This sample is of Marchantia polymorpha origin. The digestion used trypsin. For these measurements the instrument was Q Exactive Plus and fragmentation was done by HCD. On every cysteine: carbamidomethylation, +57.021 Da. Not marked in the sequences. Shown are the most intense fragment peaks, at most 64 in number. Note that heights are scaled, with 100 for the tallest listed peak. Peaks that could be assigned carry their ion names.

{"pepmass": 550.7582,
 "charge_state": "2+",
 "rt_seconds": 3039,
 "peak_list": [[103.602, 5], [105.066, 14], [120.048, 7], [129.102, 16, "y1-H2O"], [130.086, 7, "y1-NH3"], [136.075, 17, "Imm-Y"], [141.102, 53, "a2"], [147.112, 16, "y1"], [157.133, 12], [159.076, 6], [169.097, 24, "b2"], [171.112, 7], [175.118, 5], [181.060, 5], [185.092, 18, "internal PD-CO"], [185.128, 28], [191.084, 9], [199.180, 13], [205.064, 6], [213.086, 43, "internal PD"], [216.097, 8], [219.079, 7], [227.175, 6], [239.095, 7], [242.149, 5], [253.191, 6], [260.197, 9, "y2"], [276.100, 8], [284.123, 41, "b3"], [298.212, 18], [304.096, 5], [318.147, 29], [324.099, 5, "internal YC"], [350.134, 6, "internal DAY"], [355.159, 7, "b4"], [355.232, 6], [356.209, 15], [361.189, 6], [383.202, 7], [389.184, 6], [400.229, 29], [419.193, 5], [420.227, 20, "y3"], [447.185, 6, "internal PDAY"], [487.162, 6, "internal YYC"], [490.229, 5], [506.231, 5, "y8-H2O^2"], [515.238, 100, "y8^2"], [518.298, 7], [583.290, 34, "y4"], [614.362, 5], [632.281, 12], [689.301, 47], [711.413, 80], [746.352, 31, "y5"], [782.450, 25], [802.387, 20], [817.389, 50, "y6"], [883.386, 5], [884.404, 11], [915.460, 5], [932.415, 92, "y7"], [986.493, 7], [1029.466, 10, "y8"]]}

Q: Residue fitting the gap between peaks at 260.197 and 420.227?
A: Peak-to-peak difference 160.030; matches cysteine (C) with carbamidomethylation, residue mass 160.031.

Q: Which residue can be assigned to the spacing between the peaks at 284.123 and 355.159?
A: The gap amounts to 71.036; the matching residue is alanine (A) at residue mass 71.037.

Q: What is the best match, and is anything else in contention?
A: APDAYYCLK, confident, 99%
Another precursor seems to contribute: LGM[Oxidation]APTIPGAR (2+, m/z 550.30): b2 171.112, y1 175.118, b3 318.147, b4 389.184, y4 400.229, y6 614.362, y7 711.413, y8 782.450